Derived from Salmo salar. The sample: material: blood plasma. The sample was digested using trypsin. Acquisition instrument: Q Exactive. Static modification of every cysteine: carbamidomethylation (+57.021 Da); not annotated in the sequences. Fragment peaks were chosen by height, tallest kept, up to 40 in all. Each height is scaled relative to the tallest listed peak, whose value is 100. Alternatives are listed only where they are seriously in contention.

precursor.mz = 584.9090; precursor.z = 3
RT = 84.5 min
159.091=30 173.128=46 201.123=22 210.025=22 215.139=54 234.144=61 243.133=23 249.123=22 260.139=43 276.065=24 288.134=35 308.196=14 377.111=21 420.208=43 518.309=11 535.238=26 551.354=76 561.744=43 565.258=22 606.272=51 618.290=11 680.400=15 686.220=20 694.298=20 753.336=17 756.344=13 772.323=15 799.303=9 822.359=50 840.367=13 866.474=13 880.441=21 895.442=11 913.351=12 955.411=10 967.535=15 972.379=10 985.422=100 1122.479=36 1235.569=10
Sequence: unidentified
Observed mass: 1751.705 Da